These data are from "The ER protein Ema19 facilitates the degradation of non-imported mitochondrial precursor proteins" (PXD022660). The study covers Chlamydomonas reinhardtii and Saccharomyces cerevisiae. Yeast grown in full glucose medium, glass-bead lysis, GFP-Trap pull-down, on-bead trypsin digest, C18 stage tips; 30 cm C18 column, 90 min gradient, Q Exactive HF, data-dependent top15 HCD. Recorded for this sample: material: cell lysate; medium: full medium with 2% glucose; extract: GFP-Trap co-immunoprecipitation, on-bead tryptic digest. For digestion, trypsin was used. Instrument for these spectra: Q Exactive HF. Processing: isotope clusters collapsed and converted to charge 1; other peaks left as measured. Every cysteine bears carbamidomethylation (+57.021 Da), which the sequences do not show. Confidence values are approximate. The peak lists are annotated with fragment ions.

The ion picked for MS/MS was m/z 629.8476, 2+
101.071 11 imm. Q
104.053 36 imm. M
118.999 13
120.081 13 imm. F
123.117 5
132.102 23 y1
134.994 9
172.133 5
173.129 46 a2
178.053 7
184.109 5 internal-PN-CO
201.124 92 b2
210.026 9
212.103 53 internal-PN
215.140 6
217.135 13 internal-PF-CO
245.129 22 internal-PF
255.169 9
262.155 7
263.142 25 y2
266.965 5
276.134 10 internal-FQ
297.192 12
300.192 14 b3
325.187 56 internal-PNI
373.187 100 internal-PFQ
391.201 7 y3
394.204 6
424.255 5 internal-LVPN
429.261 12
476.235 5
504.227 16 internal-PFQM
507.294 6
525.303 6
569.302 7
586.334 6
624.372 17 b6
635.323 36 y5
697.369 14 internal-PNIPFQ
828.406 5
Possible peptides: {"SLVPNIPFQML": "99%"}
Formula: C59H95N13O15S
Theoretical neutral mass: 1257.6791 Da
Precursor error: +1.2 ppm
Bond coverage: 6 of 10
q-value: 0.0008
Measured neutral mass: 1257.681 Da
Peptide ends: one end was not made by the enzyme